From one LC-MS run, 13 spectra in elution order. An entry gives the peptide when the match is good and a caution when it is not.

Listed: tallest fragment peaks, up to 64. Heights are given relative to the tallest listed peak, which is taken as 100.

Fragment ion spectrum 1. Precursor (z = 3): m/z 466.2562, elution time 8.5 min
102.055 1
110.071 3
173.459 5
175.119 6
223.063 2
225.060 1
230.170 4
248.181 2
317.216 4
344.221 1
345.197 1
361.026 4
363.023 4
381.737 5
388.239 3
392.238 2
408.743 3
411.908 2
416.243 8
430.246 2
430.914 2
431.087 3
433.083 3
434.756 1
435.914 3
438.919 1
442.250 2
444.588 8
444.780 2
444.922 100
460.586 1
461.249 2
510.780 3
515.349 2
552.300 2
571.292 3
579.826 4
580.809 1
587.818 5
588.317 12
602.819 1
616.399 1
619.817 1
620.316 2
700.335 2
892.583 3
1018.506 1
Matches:
1. (tmt)-M(ox)EEETK(tmt)R 0.90
Protein's organism: Homo sapiens
Observed mass: 1395.747 Da
Assigned peaks:
ion	m/z
y1+	175.12
y3++	317.22
y4++	381.74
y6++	510.78
y2-NH3+	515.35
y3-NH3+	616.40
b2-CH4SO+	442.25
b3-CH4SO+	571.29
b4-CH4SO+	700.34
b6-H2O++	602.82
p-CH4SO+++	444.92
p-NH3+++	460.59
imm E	102.06
intact tag	230.17

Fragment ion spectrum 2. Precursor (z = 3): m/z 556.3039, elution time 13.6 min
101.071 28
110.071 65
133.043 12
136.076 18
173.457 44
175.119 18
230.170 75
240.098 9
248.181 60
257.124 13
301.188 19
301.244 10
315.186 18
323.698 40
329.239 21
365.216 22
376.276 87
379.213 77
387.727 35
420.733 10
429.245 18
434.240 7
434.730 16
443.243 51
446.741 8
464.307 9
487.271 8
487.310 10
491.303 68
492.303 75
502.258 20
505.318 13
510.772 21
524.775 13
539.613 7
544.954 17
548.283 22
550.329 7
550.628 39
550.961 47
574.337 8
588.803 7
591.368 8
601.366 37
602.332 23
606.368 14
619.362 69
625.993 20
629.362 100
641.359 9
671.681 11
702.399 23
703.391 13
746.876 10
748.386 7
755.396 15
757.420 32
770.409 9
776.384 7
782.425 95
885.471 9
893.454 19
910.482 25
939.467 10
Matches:
1. (tmt)-VYHQQYQDK(tmt) 0.99
Protein's organism: Homo sapiens
Observed mass: 1665.890 Da
Assigned peaks:
ion	m/z
y1+	376.28
y2+	491.30
y3+	619.36
y4+	782.43
y5+	910.48
b1+	329.24
b2+	492.30
b3+	629.36
b3++	315.19
b4+	757.42
b4++	379.21
b5+	885.47
b5++	443.24
b6++	524.78
b7++	588.80
y3-NH3+	602.33
y5-NH3+	893.45
y5-H2O++	446.74
y6-H2O++	510.77
b5-H2O++	434.24
b5-NH3++	434.73
a1+	301.24
a2+	464.31
a3+	601.37
p-NH3+++	550.63
int QQ	257.12
imm Q	101.07
imm H	110.07
imm Y	136.08
intact tag	230.17
p-NH3+++ 13C	550.96

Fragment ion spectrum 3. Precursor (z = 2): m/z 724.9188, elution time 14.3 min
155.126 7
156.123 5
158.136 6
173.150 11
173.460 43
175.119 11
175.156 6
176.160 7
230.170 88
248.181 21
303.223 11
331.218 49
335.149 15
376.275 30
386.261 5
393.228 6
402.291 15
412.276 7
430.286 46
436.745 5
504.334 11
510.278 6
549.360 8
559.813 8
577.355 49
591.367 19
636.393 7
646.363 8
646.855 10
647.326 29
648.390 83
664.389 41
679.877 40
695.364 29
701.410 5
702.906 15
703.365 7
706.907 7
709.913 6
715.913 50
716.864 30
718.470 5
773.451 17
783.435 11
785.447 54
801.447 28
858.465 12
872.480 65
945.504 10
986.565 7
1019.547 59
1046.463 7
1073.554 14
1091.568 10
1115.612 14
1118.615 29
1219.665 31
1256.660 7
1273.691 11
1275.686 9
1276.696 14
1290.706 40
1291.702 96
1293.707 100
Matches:
1. (tmt)-TVFSHGSQK(tmt) 0.99
Protein's organism: Homo sapiens
Observed mass: 1447.823 Da
Assigned peaks:
ion	m/z
y1+	376.28
y2+	504.33
y3+	591.37
y4+	648.39
y5+	785.45
y5++	393.23
y6+	872.48
y6++	436.75
y7+	1019.55
y7++	510.28
y8+	1118.62
y8++	559.81
b1+	331.22
b2+	430.29
b3+	577.36
b4+	664.39
b5+	801.45
b6+	858.47
b7+	945.50
b8+	1073.55
b2-H2O+	412.28
b5-H2O+	783.44
a1+	303.22
a2+	402.29
a3+	549.36
a4+	636.39
a5+	773.45
p-H2O++	715.91
intact tag	230.17

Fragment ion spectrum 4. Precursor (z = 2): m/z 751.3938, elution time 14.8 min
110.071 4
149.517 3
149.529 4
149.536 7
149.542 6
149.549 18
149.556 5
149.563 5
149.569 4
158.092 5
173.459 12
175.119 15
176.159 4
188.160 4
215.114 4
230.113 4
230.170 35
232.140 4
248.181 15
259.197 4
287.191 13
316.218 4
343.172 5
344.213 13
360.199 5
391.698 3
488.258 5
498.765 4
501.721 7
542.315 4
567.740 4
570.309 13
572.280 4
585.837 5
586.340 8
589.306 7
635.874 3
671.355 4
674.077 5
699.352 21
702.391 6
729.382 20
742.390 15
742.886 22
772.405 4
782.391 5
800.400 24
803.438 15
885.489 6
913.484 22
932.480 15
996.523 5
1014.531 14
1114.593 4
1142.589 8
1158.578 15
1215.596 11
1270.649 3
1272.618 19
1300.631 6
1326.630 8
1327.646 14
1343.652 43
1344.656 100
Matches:
1. (tmt)-GGPEETITQQGR 0.99
Protein's organism: Homo sapiens
Observed mass: 1500.773 Da
Assigned peaks:
ion	m/z
y1+	175.12
y2+	232.14
y3+	360.20
y4+	488.26
y5+	589.31
y6+	702.39
y7+	803.44
y8+	932.48
y10+	1158.58
y11+	1215.60
b1+	287.19
b2+	344.21
b4+	570.31
b5+	699.35
b6+	800.40
b7+	913.48
b8+	1014.53
b9+	1142.59
b10+	1270.65
y1-NH3+	158.09
y2-NH3+	215.11
y3-NH3+	343.17
y5-NH3+	572.28
b6-H2O+	782.39
b8-H2O+	996.52
a1+	259.20
a2+	316.22
a4+	542.32
a5+	671.36
a6+	772.41
a7+	885.49
a9+	1114.59
p-H2O++	742.39
p-NH3++	742.89
int TQ	230.11
intact tag	230.17

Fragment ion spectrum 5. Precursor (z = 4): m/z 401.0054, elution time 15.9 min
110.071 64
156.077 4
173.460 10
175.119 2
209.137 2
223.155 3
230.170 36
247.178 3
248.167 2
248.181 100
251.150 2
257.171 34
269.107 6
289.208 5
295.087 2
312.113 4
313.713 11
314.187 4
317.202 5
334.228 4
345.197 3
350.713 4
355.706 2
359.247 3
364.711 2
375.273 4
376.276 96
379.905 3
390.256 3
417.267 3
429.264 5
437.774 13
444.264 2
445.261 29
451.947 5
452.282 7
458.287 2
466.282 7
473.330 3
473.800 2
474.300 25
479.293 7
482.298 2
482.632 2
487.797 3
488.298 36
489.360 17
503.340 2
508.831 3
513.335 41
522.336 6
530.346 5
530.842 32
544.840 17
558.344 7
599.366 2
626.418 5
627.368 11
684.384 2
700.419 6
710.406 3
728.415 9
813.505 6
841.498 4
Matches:
1. (tmt)-K(tmt)DSVSLHK(tmt) 0.80
Observed mass: 1599.992 Da
Assigned peaks:
ion	m/z
y1+	376.28
y2+	513.34
y2++	257.17
y3+	626.42
y3++	313.71
b5++	488.30
b6++	544.84
y1-NH3+	359.25
b5-H2O++	479.29
int LH-CO	223.16
int LH	251.15
imm H	110.07
intact tag	230.17

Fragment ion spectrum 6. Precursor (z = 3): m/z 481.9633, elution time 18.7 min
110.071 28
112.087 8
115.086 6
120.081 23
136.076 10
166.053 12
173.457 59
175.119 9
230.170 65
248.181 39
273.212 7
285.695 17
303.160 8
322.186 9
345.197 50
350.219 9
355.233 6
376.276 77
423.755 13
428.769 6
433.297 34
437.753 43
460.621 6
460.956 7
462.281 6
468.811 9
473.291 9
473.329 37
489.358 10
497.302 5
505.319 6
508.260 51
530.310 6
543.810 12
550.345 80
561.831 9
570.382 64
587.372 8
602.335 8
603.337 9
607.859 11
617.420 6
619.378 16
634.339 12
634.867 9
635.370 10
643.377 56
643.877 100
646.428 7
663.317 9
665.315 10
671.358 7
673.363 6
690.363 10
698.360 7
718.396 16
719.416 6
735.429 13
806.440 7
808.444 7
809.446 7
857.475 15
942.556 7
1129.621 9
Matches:
1. (tmt)-DYPLRPPK(tmt) 0.99
Protein's organism: Homo sapiens
Observed mass: 1442.868 Da
Assigned peaks:
ion	m/z
y1+	376.28
y2+	473.33
y3+	570.38
y3++	285.70
y6++	468.81
y7++	550.35
b1+	345.20
b2+	508.26
b4+	718.40
b5++	437.75
y4-NH3++	355.23
b5-NH3+	857.48
int YPLR	530.31
imm R-NH3	112.09
imm Y	136.08
intact tag	230.17

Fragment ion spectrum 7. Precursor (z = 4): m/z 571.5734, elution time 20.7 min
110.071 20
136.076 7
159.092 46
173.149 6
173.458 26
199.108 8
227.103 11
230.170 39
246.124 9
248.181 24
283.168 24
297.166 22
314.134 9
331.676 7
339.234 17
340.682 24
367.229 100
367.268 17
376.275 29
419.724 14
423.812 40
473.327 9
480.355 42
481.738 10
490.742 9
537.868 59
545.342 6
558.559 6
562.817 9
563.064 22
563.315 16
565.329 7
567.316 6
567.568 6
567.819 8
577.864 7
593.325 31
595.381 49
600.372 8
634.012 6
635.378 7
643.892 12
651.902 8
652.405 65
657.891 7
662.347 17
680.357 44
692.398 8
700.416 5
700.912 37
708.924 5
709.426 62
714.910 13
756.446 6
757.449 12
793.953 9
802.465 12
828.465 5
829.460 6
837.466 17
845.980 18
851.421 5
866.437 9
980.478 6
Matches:
1. (tmt)-HPESWNNDDILK(tmt)K(tmt) 0.99
Protein's organism: Homo sapiens
Observed mass: 2282.264 Da
Assigned peaks:
ion	m/z
y1+	376.28
y2++	367.27
y3++	423.81
y4++	480.36
y5++	537.87
y6++	595.38
y7++	652.41
y8++	709.43
y9++	802.47
y10++	845.98
b1+	367.23
b3+	593.33
b3++	297.17
b4+	680.36
b4++	340.68
b5+	866.44
b6+	980.48
b6++	490.74
y7-NH3++	643.89
y8-H2O++	700.42
y8-NH3++	700.91
y9-NH3++	793.95
y10-NH3++	837.47
b4-H2O+	662.35
b4-H2O++	331.68
b6-H2O++	481.74
a1+	339.23
a3+	565.33
p-NH3++++	567.32
int PE-CO	199.11
int PE	227.10
int PES	314.13
imm H	110.07
imm W	159.09
intact tag	230.17
p-NH3++++ 13C	567.57
p-NH3++++ 13C2	567.82

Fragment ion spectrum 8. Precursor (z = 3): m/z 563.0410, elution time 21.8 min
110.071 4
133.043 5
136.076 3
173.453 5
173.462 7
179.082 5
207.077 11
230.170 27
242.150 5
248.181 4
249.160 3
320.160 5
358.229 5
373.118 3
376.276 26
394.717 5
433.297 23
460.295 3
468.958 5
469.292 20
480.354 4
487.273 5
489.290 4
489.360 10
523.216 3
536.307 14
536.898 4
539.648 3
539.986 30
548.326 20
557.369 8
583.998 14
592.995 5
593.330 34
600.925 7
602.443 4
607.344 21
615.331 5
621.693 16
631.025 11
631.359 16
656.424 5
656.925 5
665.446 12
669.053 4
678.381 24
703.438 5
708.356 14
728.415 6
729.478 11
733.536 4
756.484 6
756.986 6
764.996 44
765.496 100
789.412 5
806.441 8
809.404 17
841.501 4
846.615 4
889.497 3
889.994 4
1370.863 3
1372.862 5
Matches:
1. (tmt)-QEQLLLK(tmt)K(tmt) 0.90
Protein's organism: Homo sapiens
Observed mass: 1686.101 Da
Assigned peaks:
ion	m/z
y1+	376.28
y2+	733.54
y3+	846.62
y4++	480.35
y5++	536.90
y6++	600.93
y7++	665.45
b1+	358.23
b2+	487.27
b3+	615.33
b4+	728.42
b5+	841.50
b7++	656.42
p-NH3+++	557.37
intact tag	230.17
b7++ 13C	656.93

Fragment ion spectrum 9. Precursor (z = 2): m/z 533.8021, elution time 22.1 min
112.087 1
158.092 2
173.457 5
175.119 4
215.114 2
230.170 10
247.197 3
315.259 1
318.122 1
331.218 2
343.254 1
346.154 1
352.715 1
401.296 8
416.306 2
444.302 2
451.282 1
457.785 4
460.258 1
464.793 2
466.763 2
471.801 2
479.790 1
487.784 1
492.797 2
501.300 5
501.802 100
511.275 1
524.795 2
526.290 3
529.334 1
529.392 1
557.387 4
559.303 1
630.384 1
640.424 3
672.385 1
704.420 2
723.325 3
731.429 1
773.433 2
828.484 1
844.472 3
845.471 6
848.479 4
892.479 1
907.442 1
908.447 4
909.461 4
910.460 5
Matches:
1. (tmt)-TILM(ox)MGR 0.90
Protein's organism: Homo sapiens
Observed mass: 1065.590 Da
Assigned peaks:
ion	m/z
y1+	175.12
b1+	331.22
b2+	444.30
b3+	557.39
b4+	704.42
b6+	892.48
y1-NH3+	158.09
y2-NH3+	215.11
y3-NH3+	346.15
y5-CH4SO+	559.30
y6-CH4SO+	672.39
b4-CH4SO+	640.42
b6-CH4SO+	828.48
a2+	416.31
a3+	529.39
p-CH4SO++	501.80
p-H2O++	524.80
imm R-NH3	112.09
intact tag	230.17

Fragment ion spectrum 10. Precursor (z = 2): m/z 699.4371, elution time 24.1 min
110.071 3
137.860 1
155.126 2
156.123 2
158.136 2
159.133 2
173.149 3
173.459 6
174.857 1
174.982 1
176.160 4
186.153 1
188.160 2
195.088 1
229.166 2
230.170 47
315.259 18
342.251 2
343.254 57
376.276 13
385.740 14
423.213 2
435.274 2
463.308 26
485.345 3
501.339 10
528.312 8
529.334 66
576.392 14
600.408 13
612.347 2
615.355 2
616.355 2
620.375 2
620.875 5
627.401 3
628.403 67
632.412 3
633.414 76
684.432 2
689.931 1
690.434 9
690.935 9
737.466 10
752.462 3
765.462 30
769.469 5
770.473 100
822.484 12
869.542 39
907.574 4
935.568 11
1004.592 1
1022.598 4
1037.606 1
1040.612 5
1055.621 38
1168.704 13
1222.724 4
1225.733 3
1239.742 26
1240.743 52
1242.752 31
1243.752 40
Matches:
1. (tmt)-LWVHGLSK(tmt) 0.99
Observed mass: 1396.860 Da
Assigned peaks:
ion	m/z
y1+	376.28
y2+	463.31
y3+	576.39
y4+	633.41
y5+	770.47
y5++	385.74
y6+	869.54
y6++	435.27
y7+	1055.62
y7++	528.31
b1+	343.25
b2+	529.33
b3+	628.40
b4+	765.46
b5+	822.48
b6+	935.57
b7+	1022.60
y5-H2O+	752.46
y7-H2O+	1037.61
b7-H2O+	1004.59
a1+	315.26
a2+	501.34
a3+	600.41
a4+	737.47
a6+	907.57
p-H2O++	690.43
int HG	195.09
int WVH	423.21
imm H	110.07
intact tag	230.17
p-H2O++ 13C	690.94

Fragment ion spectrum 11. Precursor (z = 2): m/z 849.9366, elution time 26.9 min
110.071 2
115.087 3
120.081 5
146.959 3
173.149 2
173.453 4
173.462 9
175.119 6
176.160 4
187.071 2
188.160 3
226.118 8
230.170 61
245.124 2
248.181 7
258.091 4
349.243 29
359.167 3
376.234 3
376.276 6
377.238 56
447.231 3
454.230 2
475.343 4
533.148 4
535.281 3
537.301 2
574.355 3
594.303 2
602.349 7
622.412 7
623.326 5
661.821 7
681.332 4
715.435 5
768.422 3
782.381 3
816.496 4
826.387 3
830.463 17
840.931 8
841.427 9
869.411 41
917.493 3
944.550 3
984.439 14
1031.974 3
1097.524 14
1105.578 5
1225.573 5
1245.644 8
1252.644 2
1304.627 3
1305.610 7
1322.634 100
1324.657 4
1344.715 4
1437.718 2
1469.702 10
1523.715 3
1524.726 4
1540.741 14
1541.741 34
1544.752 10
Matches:
1. (tmt)-FPQLDSTSFANSR 0.99
Protein's organism: Homo sapiens
Observed mass: 1697.859 Da
Assigned peaks:
ion	m/z
y1+	175.12
y4+	447.23
y5+	594.30
y6+	681.33
y7+	782.38
y8+	869.41
y9+	984.44
y10+	1097.52
y11+	1225.57
y12+	1322.63
y12++	661.82
b1+	377.24
b3+	602.35
b4+	715.44
b5+	830.46
b6+	917.49
b8+	1105.58
b9+	1252.64
b11+	1437.72
y2-NH3+	245.12
y3-NH3+	359.17
y12-H2O+	1304.63
y12-NH3+	1305.61
a1+	349.24
a3+	574.36
p-H2O++	840.93
p-NH3++	841.43
int PQ	226.12
int PQLD	454.23
imm F	120.08
intact tag	230.17

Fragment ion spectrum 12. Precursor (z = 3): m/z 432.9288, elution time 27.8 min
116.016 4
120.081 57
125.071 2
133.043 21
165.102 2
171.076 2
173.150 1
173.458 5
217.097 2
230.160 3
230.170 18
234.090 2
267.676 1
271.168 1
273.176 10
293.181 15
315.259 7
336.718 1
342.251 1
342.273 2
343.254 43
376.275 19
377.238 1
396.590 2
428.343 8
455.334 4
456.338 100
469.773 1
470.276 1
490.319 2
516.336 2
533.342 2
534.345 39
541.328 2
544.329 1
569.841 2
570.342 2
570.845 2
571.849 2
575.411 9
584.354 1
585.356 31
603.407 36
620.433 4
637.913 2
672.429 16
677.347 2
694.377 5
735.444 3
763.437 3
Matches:
1. (tmt)-LLFC(cam)TGK(tmt) 0.65
2. (tmt)-LIFC(cam)TGK(tmt) 0.35
Leucine and isoleucine cannot be told apart here.
Observed mass: 1295.765 Da
Assigned peaks, taking the likeliest candidate:
ion	m/z
y1+	376.28
y3+	534.35
y3++	267.68
y4+	694.38
b1+	343.25
b2+	456.34
b3+	603.41
b4+	763.44
y3-H2O+	516.34
y4-NH3+	677.35
a1+	315.26
a2+	428.34
a3+	575.41
a4+	735.44
imm F	120.08
imm C(cam)	133.04
intact tag	230.17

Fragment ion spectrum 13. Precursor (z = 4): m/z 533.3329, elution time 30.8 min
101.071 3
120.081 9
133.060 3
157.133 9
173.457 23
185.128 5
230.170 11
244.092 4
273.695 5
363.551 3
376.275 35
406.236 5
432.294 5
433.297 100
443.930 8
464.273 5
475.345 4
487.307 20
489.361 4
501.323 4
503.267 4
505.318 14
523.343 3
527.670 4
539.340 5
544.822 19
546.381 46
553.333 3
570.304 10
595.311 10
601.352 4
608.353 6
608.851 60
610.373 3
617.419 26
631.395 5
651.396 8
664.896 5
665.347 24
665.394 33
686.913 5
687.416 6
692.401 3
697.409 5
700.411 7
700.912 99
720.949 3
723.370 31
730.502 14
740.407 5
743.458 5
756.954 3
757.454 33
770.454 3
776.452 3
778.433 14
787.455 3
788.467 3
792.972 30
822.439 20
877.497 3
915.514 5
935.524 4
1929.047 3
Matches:
1. (tmt)-EGSLK(tmt)DQLALAIGK(tmt) 0.99
Protein's organism: Homo sapiens
Observed mass: 2129.302 Da
Assigned peaks:
ion	m/z
y1+	376.28
y2+	433.30
y3+	546.38
y3++	273.70
y4+	617.42
y5+	730.50
b3+	503.27
b5++	487.31
b6++	544.82
b7++	608.85
b8++	665.39
b9++	700.91
b10++	757.45
b11++	792.97
b9-NH3++	692.40
int LA-CO	157.13
int LA	185.13
int DQ	244.09
int K(tmt)DQ	601.35
imm Q	101.07
intact tag	230.17
Likely also present: (tmt)-SFMQVLC(cam)EK(tmt)/3 at m/z 533.96, with b2+ 464.27, y2+ 505.32, b3+ 595.31, y3+ 665.35, b4+ 723.37, y4+ 778.43, b5+ 822.44, y5+ 877.50, b6+ 935.52

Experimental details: Species sampled: Homo sapiens. The sample: material: sperm from semen; clinical group: normal. Digestion enzyme: trypsin. Fragmentation by HCD; spectra measured on Orbitrap Fusion.